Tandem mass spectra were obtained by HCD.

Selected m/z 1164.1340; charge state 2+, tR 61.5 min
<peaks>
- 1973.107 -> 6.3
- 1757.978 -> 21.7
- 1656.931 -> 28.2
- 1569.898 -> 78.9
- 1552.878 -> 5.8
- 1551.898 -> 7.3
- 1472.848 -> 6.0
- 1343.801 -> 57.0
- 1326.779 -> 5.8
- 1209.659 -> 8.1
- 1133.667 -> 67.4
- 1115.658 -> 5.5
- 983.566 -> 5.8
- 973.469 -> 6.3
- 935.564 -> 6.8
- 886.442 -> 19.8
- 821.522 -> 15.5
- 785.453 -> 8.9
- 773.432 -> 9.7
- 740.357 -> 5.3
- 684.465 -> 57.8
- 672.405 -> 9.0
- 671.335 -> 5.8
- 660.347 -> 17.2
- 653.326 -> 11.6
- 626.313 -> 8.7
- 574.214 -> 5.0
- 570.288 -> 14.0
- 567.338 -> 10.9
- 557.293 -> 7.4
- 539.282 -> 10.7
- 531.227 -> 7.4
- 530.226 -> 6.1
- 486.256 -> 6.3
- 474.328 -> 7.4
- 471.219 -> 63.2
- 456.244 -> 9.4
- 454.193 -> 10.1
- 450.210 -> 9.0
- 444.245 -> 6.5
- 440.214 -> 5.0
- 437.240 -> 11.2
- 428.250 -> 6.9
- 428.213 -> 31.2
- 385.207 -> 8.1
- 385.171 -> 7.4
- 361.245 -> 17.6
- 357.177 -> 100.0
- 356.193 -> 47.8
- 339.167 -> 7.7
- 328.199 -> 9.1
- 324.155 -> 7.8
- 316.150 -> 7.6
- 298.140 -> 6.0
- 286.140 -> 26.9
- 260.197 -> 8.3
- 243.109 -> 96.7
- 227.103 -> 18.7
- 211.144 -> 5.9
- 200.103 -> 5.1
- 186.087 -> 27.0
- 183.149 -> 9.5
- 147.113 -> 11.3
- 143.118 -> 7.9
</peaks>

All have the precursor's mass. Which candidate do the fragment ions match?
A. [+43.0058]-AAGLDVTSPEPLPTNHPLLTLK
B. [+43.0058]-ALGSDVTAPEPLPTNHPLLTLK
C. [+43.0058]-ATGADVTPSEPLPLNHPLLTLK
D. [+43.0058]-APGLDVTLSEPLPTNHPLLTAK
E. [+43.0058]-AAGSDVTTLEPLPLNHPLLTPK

A: [+43.0058]-AAGLDVTSPEPLPTNHPLLTLK.

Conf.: very high, 99%
Marked peaks: 147.113 -> y1; 183.149 -> internal PL-CO; 186.087 -> b2; 211.144 -> internal PL; 227.103 -> internal PE; 243.109 -> b3; 260.197 -> y2; 286.140 -> internal GLD; 298.140 -> internal DVT-H2O; 316.150 -> internal DVT; 324.155 -> internal PEP; 328.199 -> a4; 356.193 -> b4; 357.177 -> internal AGLD; 361.245 -> y3; 385.207 -> internal GLDV; 437.240 -> internal PEPL; 450.210 -> internal PTNH; 471.219 -> b5; 474.328 -> y4; 570.288 -> b6; 653.326 -> b7-H2O; 660.347 -> internal PLPTNH; 671.335 -> b7; 672.405 -> y12++; 684.465 -> y6; 740.357 -> b8-H2O; 785.453 -> y14++; 821.522 -> y7; 935.564 -> y8; 1115.658 -> y10-H2O; 1133.667 -> y10; 1326.779 -> y12-NH3; 1343.801 -> y12; 1472.848 -> y13; 1551.898 -> y14-H2O; 1552.878 -> y14-NH3; 1569.898 -> y14; 1656.931 -> y15; 1757.978 -> y16